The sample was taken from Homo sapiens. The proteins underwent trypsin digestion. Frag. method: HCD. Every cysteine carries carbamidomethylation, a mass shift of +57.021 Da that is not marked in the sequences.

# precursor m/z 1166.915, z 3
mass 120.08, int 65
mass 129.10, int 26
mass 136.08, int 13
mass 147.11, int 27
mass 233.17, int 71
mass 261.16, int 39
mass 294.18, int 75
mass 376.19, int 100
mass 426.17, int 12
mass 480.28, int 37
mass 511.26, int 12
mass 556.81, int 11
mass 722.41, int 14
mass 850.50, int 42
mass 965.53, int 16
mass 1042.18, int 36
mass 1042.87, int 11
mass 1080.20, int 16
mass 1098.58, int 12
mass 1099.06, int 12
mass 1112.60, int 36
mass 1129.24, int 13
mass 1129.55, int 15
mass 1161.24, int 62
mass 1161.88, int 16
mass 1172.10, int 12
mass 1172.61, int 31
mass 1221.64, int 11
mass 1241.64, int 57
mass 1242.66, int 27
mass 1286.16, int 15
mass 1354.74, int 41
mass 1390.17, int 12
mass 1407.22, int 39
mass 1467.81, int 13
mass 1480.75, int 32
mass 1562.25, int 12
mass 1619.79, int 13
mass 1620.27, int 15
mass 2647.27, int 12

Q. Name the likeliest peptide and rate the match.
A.
- LFDYFNQEVFRDNNGTALLEFDKELSVFK, confident, 99%

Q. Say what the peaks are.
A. 120.08 (immonium F), 129.10 (y1-H2O), 136.08 (immonium Y), 147.11 (y1), 233.17 (a2), 261.16 (b2), 294.18 (y2), 376.19 (b3), 426.17 (FDY internal), 480.28 (y4), 556.81 (y9++), 722.41 (y6), 850.50 (y7), 965.53 (y8), 1098.58 (y19++), 1112.60 (y9), 1129.55 (b19++), 1161.24 (precursor-NH3+++), 1172.10 (y20++), 1221.64 (y21++), 1241.64 (y10), 1286.16 (y22++), 1354.74 (y11), 1407.22 (y24++), 1467.81 (y12), 1480.75 (y25++), 1619.79 (y27++)

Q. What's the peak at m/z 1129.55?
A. Peak at m/z 1129.55, assigned b19++: the first 19 residues (LFDYFNQEVFRDNNGTALL), charge 2+.

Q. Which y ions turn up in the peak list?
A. y1, y2, y4, y6, y7, y8, y9, y10, y11, y12, y19, y20, y21, y22, y24, y25 and y27.

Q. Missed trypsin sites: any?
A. 2, namely after R11 and K23.

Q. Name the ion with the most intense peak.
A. The ion observed at m/z 376.19 is b3. It represents the first 3 residues (LFD), charge 1+.